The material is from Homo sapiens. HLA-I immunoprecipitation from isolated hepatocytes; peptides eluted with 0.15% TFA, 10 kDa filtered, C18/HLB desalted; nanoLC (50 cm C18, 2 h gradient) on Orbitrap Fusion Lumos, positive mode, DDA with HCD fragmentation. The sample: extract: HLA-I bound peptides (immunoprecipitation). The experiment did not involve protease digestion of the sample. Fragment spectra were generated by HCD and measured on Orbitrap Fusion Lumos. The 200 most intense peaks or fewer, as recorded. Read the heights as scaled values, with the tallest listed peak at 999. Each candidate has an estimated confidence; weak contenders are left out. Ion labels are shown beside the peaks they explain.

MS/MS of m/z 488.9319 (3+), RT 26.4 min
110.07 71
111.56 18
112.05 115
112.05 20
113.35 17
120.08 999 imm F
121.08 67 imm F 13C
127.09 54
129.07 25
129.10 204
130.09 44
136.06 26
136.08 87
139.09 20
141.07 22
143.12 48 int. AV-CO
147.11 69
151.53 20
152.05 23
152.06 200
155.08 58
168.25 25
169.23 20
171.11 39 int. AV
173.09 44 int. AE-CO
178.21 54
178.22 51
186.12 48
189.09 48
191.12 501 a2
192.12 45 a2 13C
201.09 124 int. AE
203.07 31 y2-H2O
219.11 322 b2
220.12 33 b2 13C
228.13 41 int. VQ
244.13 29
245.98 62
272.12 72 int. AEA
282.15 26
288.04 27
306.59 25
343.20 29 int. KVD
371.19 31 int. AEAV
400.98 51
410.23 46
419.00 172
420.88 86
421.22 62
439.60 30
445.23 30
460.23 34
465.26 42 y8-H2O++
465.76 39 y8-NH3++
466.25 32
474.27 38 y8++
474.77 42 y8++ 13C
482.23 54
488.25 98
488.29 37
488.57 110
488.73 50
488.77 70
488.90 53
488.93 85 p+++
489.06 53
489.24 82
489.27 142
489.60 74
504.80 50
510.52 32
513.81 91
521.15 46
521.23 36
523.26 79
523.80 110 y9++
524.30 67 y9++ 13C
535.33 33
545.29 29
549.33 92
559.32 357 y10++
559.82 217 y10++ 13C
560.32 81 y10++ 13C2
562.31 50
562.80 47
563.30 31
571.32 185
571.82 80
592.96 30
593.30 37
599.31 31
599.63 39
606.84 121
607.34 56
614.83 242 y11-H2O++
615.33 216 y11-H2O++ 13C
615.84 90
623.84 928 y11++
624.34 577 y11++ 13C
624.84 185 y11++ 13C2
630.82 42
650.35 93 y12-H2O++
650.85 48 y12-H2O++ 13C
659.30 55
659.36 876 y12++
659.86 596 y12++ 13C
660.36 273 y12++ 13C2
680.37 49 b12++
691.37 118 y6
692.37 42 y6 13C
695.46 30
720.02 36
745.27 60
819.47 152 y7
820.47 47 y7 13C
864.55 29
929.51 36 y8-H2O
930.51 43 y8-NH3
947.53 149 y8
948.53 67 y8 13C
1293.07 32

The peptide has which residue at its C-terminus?
S, that is, serine.

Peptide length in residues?
13 residues long.

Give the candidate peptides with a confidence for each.
FAEAVQKSRKVDS
P(correct): 99%
Lower-ranked matches: nothing close